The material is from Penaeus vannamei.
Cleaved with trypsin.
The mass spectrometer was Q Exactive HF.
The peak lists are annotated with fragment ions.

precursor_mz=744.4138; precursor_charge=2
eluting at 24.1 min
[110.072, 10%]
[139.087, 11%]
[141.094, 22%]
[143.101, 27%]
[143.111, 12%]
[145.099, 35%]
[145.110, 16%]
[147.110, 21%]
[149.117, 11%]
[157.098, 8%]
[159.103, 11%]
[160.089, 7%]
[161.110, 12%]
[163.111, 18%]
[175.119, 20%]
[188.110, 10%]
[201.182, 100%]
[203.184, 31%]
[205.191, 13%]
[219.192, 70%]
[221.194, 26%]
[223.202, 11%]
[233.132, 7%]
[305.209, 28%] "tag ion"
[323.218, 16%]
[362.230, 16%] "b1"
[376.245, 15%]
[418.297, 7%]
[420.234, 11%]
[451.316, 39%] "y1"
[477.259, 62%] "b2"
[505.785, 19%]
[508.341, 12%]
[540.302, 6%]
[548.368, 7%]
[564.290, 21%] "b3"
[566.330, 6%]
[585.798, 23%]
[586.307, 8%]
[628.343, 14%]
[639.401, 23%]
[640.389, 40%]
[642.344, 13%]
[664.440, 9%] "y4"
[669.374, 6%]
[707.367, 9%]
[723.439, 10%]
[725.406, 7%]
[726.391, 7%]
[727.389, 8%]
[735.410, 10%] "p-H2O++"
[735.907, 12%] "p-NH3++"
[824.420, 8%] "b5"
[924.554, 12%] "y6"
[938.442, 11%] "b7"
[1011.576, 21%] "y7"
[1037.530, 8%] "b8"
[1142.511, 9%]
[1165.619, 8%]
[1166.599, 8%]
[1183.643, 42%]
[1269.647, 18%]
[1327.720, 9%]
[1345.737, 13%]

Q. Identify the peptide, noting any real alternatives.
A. [iTRAQ8plex]-GDSPYGGVK[iTRAQ8plex]
Conf.: very high